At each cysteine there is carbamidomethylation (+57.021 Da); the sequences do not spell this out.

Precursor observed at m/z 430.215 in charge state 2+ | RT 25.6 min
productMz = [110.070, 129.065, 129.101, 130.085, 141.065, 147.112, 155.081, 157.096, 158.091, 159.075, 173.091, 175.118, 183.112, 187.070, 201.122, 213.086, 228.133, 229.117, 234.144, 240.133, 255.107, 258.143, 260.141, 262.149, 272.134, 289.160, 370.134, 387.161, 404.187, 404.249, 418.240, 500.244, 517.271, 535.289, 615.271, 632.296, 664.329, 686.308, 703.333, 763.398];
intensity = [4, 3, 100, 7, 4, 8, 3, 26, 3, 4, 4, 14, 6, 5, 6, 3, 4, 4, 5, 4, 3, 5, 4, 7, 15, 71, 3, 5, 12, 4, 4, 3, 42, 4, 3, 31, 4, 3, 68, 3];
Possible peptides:
1. GVADLDNR 99%
Elemental formula: C34H58N12O14
Calculated monoisotopic mass: 858.4195 Da
Intensity explained: 82%
Bonds covered: 6 of 7
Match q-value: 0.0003
Neutral mass: 858.415 Da
Order not shown by the fragments: G1-V2
Interpreted peaks:
175.12  y1
289.16  y2
404.19  y3
517.27  y4
632.30  y5
703.33  y6
157.10  b2
228.13  b3
158.09  y1-NH3
272.13  y2-NH3
387.16  y3-NH3
500.24  y4-NH3
615.27  y5-NH3
686.31  y6-NH3
129.10  a2
159.08  int AD-CO
187.07  int AD
201.12  int DL-CO
229.12  int DL

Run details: Proteins were cut into peptides with trypsin. Instrument and fragmentation method: Orbitrap Fusion Lumos, HCD.